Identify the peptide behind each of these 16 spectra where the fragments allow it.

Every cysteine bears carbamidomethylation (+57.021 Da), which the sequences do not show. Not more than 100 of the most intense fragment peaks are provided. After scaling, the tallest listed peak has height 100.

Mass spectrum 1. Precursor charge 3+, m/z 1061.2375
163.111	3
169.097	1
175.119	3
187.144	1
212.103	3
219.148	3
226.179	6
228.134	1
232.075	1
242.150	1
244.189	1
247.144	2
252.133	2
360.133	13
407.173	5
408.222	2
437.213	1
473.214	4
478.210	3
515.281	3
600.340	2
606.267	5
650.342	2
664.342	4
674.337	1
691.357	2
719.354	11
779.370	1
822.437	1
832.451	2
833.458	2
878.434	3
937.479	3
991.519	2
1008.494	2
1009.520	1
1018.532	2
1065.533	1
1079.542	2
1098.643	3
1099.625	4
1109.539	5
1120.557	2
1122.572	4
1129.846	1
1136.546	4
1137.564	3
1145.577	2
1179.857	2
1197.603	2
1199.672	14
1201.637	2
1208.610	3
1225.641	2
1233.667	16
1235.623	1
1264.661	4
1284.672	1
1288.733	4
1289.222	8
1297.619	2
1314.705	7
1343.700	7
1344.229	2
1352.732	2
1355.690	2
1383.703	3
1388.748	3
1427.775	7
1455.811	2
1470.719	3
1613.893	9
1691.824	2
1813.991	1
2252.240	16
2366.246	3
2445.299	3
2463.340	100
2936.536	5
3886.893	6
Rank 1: FVCAQLPNPVLESISVIDTPGILSGEK[+14.0157]QR - moderate; FVCAQLPNPVLESISVIDTPGILSGE[+14.0157]KQR - very weak
The site of the modification is ambiguous.
Peaks accounted for for the first candidate:
y23+	2463.340
y21+	2252.240
y11+	1199.672
internal CAQ	360.133
b6+	719.354
y15+	1613.893
y12+	1314.705
y13+	1427.775
b5+	606.267
b3+	407.173
b10-NH3+	1109.539
y24++	1288.733
internal CAQL	473.214
y10+	1098.643
y1+	175.119
y22+	2366.246
y23-H2O+	2445.299
b4+	478.210
internal PN	212.103
a2+	219.148
b2+	247.144
a6+	691.357
y25-NH3++	1344.229
y25++	1352.732
internal PNPV	408.222
y11++	600.340
internal CA	232.075
y17+	1813.991
internal QL	242.150

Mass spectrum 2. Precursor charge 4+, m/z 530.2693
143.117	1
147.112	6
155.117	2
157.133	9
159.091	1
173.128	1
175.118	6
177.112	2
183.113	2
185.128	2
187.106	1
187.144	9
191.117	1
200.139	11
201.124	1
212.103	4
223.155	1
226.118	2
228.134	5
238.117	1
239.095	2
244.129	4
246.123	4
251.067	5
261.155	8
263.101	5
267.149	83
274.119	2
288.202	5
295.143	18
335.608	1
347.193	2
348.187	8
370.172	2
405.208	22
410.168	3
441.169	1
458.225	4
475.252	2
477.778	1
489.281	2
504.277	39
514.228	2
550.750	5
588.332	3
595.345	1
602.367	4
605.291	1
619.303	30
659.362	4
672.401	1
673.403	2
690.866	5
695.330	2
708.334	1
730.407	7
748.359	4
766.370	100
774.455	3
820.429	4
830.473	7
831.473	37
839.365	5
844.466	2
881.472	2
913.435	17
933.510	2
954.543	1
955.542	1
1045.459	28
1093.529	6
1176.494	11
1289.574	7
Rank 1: STDHPK[+14.0157]YSDMIVAAIQAEK - moderate; STDHPKYSD[+14.0157]MIVAAIQAEK - very weak
The site of the modification is ambiguous.
Protein match: Histone H1.0 (H1-0, P07305) | Organism: Homo sapiens
Peaks accounted for for the first candidate:
b9+	1045.459
b17-NH3++	913.435
b10+	1176.494
y7+	730.407
b11+	1289.574
y1+	147.112
y4-NH3+	458.225
y6+	659.362
y5+	588.332
b9-H2O++	514.228
y4+	475.252
y3+	347.193
b4+	441.169

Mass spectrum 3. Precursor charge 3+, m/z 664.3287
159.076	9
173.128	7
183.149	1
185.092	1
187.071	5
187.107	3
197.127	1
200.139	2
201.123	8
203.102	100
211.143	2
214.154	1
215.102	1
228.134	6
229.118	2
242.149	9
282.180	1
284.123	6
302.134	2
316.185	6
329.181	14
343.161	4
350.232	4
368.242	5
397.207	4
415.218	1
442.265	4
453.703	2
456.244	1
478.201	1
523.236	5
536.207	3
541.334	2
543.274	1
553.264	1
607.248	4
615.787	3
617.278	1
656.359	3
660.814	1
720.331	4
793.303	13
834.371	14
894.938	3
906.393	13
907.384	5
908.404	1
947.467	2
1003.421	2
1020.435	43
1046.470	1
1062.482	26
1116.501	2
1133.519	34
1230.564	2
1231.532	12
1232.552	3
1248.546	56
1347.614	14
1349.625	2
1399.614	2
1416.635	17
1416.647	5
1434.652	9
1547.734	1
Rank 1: DAPDHQELNLDVSLQLPS - very strong
Modifications: none | Bonds covered: 13 of 17 | Protein match: Complement C3 (C3, P01024) | Organism: Homo sapiens | Termini: one end was not made by the enzyme
Peaks accounted for:
y2+	203.102
b11+	1248.546
b9+	1020.435
b10+	1133.519
b13-H2O+	1416.635
internal SLQ	329.181
b12+	1347.614
b8+	906.393
b7+	793.303
b11-NH3+	1231.532
internal LQ	242.149
b13+	1434.652
a2+	159.076
internal SL	201.123
internal SL-CO	173.128
internal LN	228.134
y3+	316.185
b3+	284.123
b2+	187.071
internal SLQL	442.265
internal PDHQE	607.248
internal PDHQEL	720.331
internal NLD	343.161
internal VS	187.107
b16++	894.938
b5+	536.207
internal LD	229.118
internal DVS	302.134
internal LP	211.143
internal LN-CO	200.139
b9-NH3+	1003.421
b8++	453.703
b10-NH3+	1116.501
y2-H2O+	185.092
internal LDVS	415.218
internal PDHQ	478.201
internal LNLD	456.244
b14+	1547.734
internal DV	215.102
internal LP-CO	183.149
internal LQ-CO	214.154

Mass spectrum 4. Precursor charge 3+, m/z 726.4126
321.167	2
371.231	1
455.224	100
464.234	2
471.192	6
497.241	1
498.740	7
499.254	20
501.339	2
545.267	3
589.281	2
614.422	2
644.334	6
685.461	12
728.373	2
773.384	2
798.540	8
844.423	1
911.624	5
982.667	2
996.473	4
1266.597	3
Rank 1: [+26.0157]-QLYNVEATSYALLALLQLK - strong
Modifications: an acetaldehyde adduct on the N-terminus | Bonds covered: 10 of 18 | Protein match: Complement C3 (C3, P01024) | Organism: Homo sapiens
Peaks accounted for:
y6+	685.461
y7+	798.540
b5+	644.334
y8+	911.624
b11+	1266.597
b4+	545.267
y4+	501.339
b6+	773.384
y9+	982.667
y5+	614.422
b7+	844.423
y3-NH3+	371.231

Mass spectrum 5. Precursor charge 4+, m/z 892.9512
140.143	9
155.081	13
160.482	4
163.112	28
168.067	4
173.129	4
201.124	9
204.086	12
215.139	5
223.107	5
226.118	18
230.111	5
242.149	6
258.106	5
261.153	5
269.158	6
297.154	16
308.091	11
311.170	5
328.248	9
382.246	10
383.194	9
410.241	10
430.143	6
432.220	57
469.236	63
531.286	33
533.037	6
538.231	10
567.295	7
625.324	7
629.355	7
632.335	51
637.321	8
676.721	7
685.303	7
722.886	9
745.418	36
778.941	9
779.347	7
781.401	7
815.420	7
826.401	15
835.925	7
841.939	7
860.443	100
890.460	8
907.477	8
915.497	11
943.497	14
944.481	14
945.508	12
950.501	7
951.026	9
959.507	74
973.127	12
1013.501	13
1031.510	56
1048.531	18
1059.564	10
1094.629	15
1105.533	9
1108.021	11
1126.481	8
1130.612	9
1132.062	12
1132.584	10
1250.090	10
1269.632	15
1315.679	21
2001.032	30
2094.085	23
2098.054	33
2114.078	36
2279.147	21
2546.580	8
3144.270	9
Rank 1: GPAAIQKN[+0.9840]YSPYYNTIDDLKDQIVDLTVGNNK - moderate; GPAAIQ[+0.9840]KNYSPYYNTIDDLKDQIVDLTVGNNK - very weak
The site of the modification is ambiguous.
Protein match: Keratin, type I cytoskeletal 9 (KRT9, P35527) | Organism: Homo sapiens
Peaks accounted for for the first candidate:
y8+	860.443
y9+	959.507
y4+	432.220
b10+	1031.510
y6+	632.335
y7+	745.418
y19-NH3+	2098.054
y5+	531.286
y18+	2001.032
y12+	1315.679
b3+	226.118
b4+	297.154
y22++	1269.632
b9+	944.481
b2+	155.081
b27+++	1013.501
b5+	410.241
a5+	382.246
internal PYYN	538.231
internal TV	201.124
y14++	778.941
y17++	950.501
a4+	269.158
internal IQ	242.149
internal TI	215.139
y2+	261.153
internal TV-CO	173.129

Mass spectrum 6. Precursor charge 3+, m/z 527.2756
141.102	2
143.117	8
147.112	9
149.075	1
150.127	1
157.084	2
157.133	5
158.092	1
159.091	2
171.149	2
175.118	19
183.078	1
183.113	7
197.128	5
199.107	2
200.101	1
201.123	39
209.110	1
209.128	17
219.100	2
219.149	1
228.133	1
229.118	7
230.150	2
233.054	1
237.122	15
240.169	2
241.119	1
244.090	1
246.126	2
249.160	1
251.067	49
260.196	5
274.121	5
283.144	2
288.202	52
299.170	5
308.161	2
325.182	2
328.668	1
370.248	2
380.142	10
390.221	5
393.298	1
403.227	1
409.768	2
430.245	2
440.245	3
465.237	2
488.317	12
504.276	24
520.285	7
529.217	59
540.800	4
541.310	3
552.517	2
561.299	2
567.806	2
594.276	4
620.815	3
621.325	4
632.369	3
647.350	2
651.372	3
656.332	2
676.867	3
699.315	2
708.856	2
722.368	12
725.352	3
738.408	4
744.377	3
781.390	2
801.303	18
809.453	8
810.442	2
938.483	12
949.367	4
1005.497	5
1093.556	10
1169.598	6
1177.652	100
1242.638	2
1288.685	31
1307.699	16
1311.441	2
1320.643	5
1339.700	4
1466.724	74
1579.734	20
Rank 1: LCEPK[+14.0157]EASYSLIR - strong
Modifications: methylation on K5 | Bonds covered: 11 of 12 | Protein match: Heterochromatin protein 1-binding protein 3 (HP1BP3, Q5SSJ5) | Organism: Homo sapiens
Peaks accounted for:
y10+	1177.652
y12+	1466.724
y2+	288.202
internal SL	201.123
y11-H2O+	1288.685
y1+	175.118
y4+	488.317
y8+	938.483
y7+	809.453
internal SL-H2O	183.113
b2+	274.121
y6+	738.408
y9++	540.800
y12-NH3++	725.352
y5+	651.372
internal PK[+14.0157]EA	440.245
internal PK[+14.0157]	240.169
a2+	246.126
y1-NH3+	158.092

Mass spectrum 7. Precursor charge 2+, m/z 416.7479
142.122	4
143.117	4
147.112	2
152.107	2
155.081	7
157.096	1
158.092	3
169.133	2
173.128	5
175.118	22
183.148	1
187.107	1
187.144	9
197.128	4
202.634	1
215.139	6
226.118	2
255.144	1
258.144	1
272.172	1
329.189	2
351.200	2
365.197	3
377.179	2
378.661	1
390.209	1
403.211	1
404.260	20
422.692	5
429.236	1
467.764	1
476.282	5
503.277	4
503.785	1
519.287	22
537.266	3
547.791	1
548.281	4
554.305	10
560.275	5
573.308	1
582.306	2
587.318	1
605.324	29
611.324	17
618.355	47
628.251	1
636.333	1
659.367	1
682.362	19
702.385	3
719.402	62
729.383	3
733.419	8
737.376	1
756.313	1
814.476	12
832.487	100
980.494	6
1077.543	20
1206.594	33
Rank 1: LTVDK[+14.0157]SR - strong
Modifications: methylation on K5 | Bonds covered: 5 of 6
Peaks accounted for:
parent+	832.487
y6+	719.402
y5+	618.355
y4+	519.287
y1+	175.118
y3+	404.260
a2+	187.144
b2+	215.139
b2-H2O+	197.128
y1-NH3+	158.092
y6-H2O++	351.200
b4+	429.236

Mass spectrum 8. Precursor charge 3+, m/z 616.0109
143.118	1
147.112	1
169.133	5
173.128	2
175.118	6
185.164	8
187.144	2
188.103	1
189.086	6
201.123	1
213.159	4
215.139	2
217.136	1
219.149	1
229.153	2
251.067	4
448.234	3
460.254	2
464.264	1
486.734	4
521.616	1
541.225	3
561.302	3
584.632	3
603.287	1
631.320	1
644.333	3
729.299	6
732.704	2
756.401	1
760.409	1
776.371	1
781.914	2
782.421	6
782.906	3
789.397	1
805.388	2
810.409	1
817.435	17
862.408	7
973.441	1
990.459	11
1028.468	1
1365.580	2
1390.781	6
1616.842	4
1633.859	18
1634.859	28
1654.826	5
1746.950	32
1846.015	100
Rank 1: VLAGDK[+14.0157]NFITAEELRR - very weak
Peaks accounted for:
parent+	1846.015
y15+	1746.950
y14+ 13C	1634.859
y14+	1633.859
y14++	817.435
a2+	185.164
y11+	1390.781
y1+	175.118
b2+	213.159
y14-NH3+	1616.842
y13++	781.914
y13+++	521.616
y6-NH3+	756.401

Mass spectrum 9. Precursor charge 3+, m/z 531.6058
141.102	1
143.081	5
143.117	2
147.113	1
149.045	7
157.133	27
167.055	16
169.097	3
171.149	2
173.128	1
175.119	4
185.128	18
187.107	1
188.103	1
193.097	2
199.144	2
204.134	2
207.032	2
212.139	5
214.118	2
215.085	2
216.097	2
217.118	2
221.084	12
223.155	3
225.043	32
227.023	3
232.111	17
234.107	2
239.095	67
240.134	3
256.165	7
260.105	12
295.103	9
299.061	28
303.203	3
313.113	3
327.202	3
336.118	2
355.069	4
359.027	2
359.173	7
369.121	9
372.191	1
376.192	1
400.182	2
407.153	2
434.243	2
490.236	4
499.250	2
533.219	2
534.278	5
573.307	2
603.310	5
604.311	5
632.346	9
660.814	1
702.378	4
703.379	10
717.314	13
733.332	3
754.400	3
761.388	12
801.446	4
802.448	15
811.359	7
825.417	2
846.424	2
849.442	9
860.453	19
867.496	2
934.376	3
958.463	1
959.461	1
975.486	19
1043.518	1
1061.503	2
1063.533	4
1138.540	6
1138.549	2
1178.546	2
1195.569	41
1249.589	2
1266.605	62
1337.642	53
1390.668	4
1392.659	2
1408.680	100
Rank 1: ALAAAGYDVEK[+14.0157]NNSR - strong
Modifications: methylation on K11 | Bonds covered: 12 of 14
Peaks accounted for:
y13+	1408.680
y11+	1266.605
y12+	1337.642
y10+	1195.569
a2+	157.133
y7+	860.453
y8+	975.486
b2+	185.128
y6+	761.388
y5+	632.346
b3+	256.165
internal AA	143.081
y4+	490.236
y13-H2O+	1390.668
y1+	175.119
b4+	327.202
internal AAA	214.118
internal AGYD	407.153
internal GYD	336.118
y10-NH3+	1178.546
y11-NH3+	1249.589
y9+	1138.549
y3+	376.192
y6-H2O++	372.191
y8-NH3+ 13C	959.461
y12-NH3++	660.814
y8-NH3+	958.463

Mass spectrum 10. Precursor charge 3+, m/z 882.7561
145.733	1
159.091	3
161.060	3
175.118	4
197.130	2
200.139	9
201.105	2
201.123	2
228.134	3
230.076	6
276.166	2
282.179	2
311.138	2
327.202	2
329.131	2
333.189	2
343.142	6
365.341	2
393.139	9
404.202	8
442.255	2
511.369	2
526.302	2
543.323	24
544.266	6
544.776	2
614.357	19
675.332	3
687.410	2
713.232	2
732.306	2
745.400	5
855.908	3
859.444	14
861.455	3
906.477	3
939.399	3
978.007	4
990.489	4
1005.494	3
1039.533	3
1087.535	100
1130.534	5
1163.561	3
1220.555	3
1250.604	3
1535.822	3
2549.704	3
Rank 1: NDYSYWLSTPALM[+15.9949]PMNMAPITGR selected as M+1 - weak; NDYSYWLSTP[+15.9949]ALMPMNMAPITGR selected as M+1 - very weak; NDYSYW[+15.9949]LSTPALMPMNMAPITGR selected as M+1 - very weak
The site of the modification is ambiguous.
Protein match: Collagen alpha-3(IV) chain (COL4A3, Q01955) | Organism: Homo sapiens
Peaks accounted for for the first candidate:
y10+	1087.535
y5+	543.323
y6+	614.357
y8+	859.444
b3+	393.139
b2+	230.076
y10++	544.266
internal PMN	343.142
y7+	745.400
y9+	990.489
y1+	175.118
imm. W	159.091
y5-NH3+	526.302
y3+	333.189
internal PAL	282.179
internal LS	201.123

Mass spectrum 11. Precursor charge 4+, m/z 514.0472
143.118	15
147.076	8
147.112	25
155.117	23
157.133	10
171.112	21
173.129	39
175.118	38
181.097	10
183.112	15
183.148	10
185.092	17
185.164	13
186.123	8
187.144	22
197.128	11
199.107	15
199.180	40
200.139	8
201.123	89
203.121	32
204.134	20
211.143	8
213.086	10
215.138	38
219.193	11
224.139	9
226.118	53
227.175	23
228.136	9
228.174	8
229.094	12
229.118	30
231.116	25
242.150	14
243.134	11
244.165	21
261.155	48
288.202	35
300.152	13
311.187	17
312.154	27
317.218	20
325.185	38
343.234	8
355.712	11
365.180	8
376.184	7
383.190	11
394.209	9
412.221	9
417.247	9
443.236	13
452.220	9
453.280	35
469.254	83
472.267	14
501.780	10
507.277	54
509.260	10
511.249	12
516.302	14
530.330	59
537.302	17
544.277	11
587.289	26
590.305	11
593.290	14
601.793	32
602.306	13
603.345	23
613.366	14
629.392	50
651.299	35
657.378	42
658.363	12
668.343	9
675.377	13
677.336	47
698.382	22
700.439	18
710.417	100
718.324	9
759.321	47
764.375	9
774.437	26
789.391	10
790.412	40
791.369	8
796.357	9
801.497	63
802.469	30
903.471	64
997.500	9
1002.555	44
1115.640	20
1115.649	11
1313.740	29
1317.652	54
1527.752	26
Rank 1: KVPQVSTPTLVEVS[+27.9949]RSLGK - weak; KVPQVSTPTLVEVSRS[+27.9949]LGK - weak
The site of the modification is ambiguous.
Protein match: Albumin (ALB, P02769) | Organism: Bos taurus
Peaks accounted for for the first candidate:
y9+	1002.555
y12++	657.378
b4+	453.280
y12+	1313.740
y1+	147.112
y2+	204.134
y3+	317.218
y10+	1115.640
b6-H2O++	311.187
y13+++	472.267
y6+	675.377
y9++	501.780
y2-H2O+	186.123
b2-NH3+	211.143

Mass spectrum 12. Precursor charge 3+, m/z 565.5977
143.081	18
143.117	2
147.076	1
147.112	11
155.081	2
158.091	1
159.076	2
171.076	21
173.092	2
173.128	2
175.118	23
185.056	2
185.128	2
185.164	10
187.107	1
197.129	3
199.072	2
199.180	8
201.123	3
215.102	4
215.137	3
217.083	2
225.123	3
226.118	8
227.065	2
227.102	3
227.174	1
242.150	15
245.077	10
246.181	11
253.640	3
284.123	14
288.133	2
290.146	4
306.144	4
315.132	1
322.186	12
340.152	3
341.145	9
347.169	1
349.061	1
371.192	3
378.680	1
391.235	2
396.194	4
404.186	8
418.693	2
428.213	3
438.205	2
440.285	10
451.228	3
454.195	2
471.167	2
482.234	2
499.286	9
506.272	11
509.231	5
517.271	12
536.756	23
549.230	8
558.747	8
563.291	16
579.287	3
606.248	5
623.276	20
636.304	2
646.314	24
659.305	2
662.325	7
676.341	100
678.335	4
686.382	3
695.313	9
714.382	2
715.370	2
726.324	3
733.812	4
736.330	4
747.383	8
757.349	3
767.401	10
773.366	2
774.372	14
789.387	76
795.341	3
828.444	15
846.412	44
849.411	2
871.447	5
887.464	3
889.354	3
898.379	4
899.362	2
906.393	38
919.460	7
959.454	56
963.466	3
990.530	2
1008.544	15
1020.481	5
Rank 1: GP[+15.9949]P[+15.9949]GPQGP[+15.9949]P[+15.9949]GP[+15.9949]P[+15.9949]GPSFR - moderate
Peaks accounted for:
y6+	676.341
y7+	789.387
y9+	959.454
y8+	846.412
b10+	906.393
y1+	175.118
y10++	536.756
b2+	171.076
b7+	623.276
a2+	143.081
y5+	563.291
b3+	284.123
y2+	322.186
y4+	506.272
b4+	341.145
internal PQ	226.118
b6-NH3+	549.230
internal P[+15.9949]P[+15.9949]GPQ	509.231
b7-NH3+	606.248
b8+	736.330
internal P[+15.9949]P[+15.9949]	227.102
y4++	253.640
internal GP	155.081
internal P[+15.9949]GP[+15.9949]P[+15.9949]G	454.195
y1-NH3+	158.091

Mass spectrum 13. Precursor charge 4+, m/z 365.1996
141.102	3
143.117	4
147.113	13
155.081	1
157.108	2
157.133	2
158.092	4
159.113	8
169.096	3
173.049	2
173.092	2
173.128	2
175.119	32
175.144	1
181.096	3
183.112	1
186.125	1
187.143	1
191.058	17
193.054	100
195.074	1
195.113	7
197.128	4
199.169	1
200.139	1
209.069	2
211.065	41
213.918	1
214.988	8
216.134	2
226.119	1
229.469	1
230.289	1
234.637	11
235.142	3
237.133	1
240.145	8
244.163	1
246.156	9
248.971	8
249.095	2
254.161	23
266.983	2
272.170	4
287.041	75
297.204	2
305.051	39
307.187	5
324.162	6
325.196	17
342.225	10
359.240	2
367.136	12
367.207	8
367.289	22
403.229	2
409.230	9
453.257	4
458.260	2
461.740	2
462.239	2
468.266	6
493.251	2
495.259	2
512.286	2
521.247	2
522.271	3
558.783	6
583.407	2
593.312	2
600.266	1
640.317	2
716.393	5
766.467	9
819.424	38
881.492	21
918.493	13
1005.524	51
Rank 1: RPAQSVNR[+28.0313]GGMTR - strong
Modifications: dimethylation on R8 | Bonds covered: 7 of 12 | Protein match: THO complex subunit 4 (ALYREF, Q86V81) | Organism: Homo sapiens
Peaks accounted for:
y9+	1005.524
y7+	819.424
y1+	175.119
b2+	254.161
b3+	325.196
y8+	918.493
y10-NH3++	558.783
b3-H2O+	307.187
y1-NH3+	158.092
b4+	453.257
a3+	297.204
y5+	521.247
y1-H2O+	157.108
b2-NH3+	237.133

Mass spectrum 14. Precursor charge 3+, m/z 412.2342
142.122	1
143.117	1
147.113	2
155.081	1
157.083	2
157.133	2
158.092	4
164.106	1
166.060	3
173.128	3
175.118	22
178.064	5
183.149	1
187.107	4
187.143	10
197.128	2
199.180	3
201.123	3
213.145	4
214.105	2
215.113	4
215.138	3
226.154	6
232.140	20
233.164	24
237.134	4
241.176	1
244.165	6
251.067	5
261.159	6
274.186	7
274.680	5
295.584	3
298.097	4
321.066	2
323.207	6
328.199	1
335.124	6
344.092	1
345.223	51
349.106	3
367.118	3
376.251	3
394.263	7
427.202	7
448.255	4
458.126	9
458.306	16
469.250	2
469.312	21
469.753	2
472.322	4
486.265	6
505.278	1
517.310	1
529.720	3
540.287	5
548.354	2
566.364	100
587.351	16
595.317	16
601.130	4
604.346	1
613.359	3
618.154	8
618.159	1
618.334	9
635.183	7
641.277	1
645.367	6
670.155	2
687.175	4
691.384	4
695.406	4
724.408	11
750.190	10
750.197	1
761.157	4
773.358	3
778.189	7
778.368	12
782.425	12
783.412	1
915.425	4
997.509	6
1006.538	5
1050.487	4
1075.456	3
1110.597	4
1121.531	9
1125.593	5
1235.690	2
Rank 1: K[+14.0157]GLVGPELHDR - weak
Peaks accounted for:
b6+	566.364
y1+	175.118
b5+	469.312
y3+	427.202
b5-H2O++	226.154
b6-H2O++	274.680
y4+	540.287
y1-NH3+	158.092
b7+	695.406
b6-H2O+	548.354
y3++	214.105

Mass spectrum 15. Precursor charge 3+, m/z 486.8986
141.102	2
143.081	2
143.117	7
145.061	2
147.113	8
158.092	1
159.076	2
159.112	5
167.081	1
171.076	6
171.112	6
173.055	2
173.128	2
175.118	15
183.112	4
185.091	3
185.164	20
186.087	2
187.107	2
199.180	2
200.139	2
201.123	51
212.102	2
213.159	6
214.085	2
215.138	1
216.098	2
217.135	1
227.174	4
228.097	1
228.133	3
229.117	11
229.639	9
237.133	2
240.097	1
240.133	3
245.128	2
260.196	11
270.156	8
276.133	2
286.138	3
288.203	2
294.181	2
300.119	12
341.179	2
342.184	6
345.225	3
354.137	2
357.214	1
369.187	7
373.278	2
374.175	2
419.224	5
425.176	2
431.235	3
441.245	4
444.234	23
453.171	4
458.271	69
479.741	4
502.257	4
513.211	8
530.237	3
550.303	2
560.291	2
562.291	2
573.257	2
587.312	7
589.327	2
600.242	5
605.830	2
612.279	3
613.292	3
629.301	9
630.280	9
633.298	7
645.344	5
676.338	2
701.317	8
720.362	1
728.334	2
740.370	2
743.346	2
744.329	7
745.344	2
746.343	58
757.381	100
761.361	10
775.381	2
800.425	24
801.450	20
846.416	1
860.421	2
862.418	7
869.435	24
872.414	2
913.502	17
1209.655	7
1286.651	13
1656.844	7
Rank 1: GDLGSTGNP[+15.9949]GEP[+15.9949]GLR - moderate
Peaks accounted for:
y7+	757.381
y4+	458.271
y1+	175.118
internal P[+15.9949]GE	300.119
y4++	229.639
y5+	587.312
y4-NH3+	441.245
b3+	286.138
y3+	345.225
b2+	173.055
a2+	145.061
y2+	288.203
y1-NH3+	158.092

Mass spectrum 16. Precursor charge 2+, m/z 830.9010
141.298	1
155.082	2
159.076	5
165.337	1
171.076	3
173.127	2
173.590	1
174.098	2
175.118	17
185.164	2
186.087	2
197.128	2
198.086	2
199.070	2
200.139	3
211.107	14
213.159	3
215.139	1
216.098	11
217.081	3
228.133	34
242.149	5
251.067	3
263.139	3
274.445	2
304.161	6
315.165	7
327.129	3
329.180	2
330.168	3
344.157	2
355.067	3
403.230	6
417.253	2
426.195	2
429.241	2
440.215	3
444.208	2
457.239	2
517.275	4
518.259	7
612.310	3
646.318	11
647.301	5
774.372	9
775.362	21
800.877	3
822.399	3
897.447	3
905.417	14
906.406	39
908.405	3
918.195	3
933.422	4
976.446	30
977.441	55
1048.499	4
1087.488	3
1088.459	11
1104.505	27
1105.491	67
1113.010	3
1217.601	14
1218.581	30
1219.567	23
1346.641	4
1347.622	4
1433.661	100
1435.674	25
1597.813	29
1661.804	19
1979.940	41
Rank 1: VQSQLQAMQEN[+0.9840]VER - weak; VQSQLQAMQ[+0.9840]ENVER - very weak; VQSQLQ[+0.9840]AMQENVER - very weak; VQSQ[+0.9840]LQAMQENVER - very weak
The site of the modification is ambiguous.
Protein match: Laminin subunit alpha-5 (LAMA5, O15230) | Organism: Homo sapiens
Peaks accounted for for the first candidate:
y12+	1433.661
y9+	1105.491
y8+	977.441
y7+	906.406
b2+	228.133
y10+	1218.581
y6+	775.362
y1+	175.118
b2-NH3+	211.107
y9-NH3+	1088.459
internal QS	216.098
y4+	518.259
b3+	315.165
y3+	403.230
y2+	304.161
internal QL	242.149
y5+	647.301
y11+	1346.641
y9-H2O+	1087.488
a2+	200.139
parent-NH3++	822.399
b4-NH3+	426.195
internal QSQL	457.239
internal SQL	329.180
internal QSQ	344.157
internal QS-H2O	198.086

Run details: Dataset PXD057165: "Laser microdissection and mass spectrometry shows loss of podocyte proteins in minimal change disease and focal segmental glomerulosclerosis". Sampled organism(s): Homo sapiens. FFPE kidney sections on PEN slides, deparaffinized; glomeruli laser-microdissected; proteins extracted by heating at 98°C in Tris/zwittergent, reduced with TCEP, alkylated with iodoacetamide, digested with trypsin/LysC; label-free LC-MS/MS on Q Exactive. The enzyme used for digestion was trypsin. The mass spectrometer was Q Exactive.